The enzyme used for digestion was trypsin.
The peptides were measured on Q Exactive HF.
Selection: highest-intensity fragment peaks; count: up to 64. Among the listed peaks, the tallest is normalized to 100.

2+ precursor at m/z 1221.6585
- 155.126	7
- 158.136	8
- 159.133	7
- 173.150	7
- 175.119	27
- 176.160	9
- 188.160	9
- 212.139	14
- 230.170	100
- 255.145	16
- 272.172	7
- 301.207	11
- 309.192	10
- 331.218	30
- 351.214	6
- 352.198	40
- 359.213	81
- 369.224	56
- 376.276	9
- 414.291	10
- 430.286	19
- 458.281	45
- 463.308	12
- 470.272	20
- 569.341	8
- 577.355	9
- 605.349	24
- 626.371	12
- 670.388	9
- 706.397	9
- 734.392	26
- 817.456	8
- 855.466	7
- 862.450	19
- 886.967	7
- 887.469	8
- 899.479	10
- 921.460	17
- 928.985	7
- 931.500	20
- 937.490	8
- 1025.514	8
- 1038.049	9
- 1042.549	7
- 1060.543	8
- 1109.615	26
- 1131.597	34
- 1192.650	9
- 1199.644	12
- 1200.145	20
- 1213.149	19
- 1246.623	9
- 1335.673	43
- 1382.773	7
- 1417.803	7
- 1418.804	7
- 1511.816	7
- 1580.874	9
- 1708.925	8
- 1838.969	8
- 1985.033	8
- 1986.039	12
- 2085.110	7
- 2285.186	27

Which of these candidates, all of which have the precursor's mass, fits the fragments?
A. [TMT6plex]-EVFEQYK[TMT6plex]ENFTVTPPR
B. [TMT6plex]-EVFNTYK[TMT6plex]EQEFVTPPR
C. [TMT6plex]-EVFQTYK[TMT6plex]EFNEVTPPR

(A)

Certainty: very strong, 99%
Explained peaks: 230.170: tag ion; 359.213: b_1; 369.224: y_3; 458.281: b_2; 352.198: y_3-NH3; 331.218: a_1; 175.119: y_1; 734.392: b_4; 605.349: b_3; 931.500: y_8; 470.272: y_4; 430.286: a_2; 862.450: b_5; 1213.149: p-NH3++; 255.145: y_2-NH3; 1986.039: y_14 iso1; 670.388: y_6; 706.397: a_4; 577.355: a_3; 1580.874: y_11; 1025.514: b_6; 1060.543: y_9; 937.490: b_11++; 817.456: y_7; 1708.925: y_12; 569.341: y_5; 887.469: b_10++ iso1; 1985.033: y_14; 1042.549: y_15++; 1418.804: y_10 iso1; 1417.803: y_10; 272.172: y_2; 1382.773: b_7; 928.985: b_11-NH3++; 886.967: b_10++; 1511.816: b_8; 351.214: y_3-H2O